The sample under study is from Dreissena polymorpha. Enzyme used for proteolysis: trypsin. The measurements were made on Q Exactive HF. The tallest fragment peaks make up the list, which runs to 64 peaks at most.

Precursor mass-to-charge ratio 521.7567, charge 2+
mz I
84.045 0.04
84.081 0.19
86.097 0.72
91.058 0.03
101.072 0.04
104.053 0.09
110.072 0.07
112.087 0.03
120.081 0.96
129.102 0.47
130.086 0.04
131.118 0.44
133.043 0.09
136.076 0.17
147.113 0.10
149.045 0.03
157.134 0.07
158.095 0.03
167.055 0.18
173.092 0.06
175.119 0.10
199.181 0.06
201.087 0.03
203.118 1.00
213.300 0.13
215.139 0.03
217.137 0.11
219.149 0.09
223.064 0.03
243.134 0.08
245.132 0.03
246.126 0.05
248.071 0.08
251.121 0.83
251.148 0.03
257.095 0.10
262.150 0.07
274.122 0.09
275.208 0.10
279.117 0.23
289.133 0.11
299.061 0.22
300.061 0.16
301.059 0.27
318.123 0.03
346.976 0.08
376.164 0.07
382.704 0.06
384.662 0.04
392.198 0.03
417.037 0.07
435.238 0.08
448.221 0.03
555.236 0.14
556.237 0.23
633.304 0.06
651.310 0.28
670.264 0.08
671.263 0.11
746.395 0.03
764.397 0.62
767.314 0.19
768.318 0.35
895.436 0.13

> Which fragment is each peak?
{"147.113": "y1", "275.208": "y2", "435.238": "y3", "651.310": "y5", "764.397": "y6", "382.704": "y6^2+", "895.436": "y7", "448.221": "y7^2+", "279.117": "b2", "392.198": "b3", "768.318": "b6", "129.102": "y1-H2O", "130.086": "y1-NH3", "633.304": "y5-H2O", "746.395": "y6-H2O", "251.121": "a2", "215.139": "LE-CO internal", "217.137": "ML-CO internal", "243.134": "LE internal", "245.132": "ML internal", "248.071": "SC[+57.0215] internal", "289.133": "C[+57.0215]K internal", "376.164": "SC[+57.0215]K internal", "84.045": "Imm-E-H2O", "84.081": "Imm-K-NH3", "86.097": "Imm-L/I", "104.053": "Imm-M", "120.081": "Imm-F", "133.043": "Imm-C(cam)"}

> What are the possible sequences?
FMLESC[+57.0215]KK
Confidence: 99%